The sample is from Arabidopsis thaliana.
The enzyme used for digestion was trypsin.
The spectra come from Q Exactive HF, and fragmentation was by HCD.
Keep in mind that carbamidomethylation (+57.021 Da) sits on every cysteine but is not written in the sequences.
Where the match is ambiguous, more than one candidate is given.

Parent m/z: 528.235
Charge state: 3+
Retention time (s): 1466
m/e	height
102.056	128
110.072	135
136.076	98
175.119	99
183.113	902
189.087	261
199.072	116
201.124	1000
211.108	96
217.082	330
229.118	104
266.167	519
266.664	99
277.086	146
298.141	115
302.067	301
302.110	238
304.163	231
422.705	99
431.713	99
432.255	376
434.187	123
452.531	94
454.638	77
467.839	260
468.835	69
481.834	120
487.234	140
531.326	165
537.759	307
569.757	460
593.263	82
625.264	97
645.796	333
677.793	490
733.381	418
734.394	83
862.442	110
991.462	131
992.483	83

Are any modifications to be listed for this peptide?
Yes; oxidation on M5.

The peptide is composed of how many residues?
The peptide has 13 residues.

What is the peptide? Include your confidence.
EVSEM(ox)EESDVKER (prob. 99%)

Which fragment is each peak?
102.056 is a1 | 175.119 is y1 | 189.087 is int. SE-CO | 199.072 is int. SE-H2O | 201.124 is a2 | 211.108 is b2-H2O | 217.082 is int. SE | 229.118 is b2 | 266.167 is y4++ | 277.086 is int. EM(ox) | 298.141 is b3-H2O | 304.163 is y2 | 422.705 is y7-H2O++ | 431.713 is y7++ | 432.255 is y3 | 487.234 is y8-H2O++ | 531.326 is y4 | 537.759 is y9-CH4SO++ | 569.757 is y9++ | 625.264 is y10-H2O++ | 645.796 is y11-CH4SO++ | 677.793 is y11++ | 733.381 is y6 | 862.442 is y7 | 991.462 is y8

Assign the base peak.
m/z 201.124 is a2: the first 2 residues (EV), charge 1+, minus CO.

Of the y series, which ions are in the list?
y1, y2, y3, y4, y6, y7, y8, y9 and y11.